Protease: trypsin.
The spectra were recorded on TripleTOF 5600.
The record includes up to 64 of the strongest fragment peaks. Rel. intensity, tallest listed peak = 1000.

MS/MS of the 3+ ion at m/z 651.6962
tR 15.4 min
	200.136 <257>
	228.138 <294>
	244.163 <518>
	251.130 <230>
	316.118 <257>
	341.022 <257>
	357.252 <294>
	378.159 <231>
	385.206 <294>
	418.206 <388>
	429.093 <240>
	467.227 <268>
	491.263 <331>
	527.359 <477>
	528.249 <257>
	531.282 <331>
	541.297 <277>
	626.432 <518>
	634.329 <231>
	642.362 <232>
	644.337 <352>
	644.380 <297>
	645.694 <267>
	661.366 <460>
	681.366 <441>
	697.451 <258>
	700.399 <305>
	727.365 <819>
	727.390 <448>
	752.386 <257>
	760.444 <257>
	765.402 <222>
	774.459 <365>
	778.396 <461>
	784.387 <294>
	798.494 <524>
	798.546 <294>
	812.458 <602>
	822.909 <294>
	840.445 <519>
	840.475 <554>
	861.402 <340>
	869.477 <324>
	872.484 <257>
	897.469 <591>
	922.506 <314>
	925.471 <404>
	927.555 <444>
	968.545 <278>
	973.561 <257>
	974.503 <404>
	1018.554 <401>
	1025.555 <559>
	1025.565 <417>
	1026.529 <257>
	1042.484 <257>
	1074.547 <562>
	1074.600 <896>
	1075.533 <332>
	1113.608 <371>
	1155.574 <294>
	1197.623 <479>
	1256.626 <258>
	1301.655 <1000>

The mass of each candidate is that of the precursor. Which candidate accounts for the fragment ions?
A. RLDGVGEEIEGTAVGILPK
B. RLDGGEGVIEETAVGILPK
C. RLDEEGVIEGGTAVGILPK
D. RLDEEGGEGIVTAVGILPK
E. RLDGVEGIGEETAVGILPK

Option E, RLDGVEGIGEETAVGILPK. Matched b and y ions: 9 for A, 12 for B, 8 for C, 8 for D and 15 for E.

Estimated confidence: 99%
Peaks accounted for:
y2+	244.163
y3+	357.252
LDGV internal	385.206
y5+	527.359
y6+	626.432
y13++	642.362
parent-H2O+++	645.694
y7+	697.451
b7+	727.365
y8+	798.494
a8+	812.458
b8+	840.445
a9+	869.477
b9+	897.469
y9+	927.555
b10+	1026.529
y11+	1113.608
b11+	1155.574
b12+	1256.626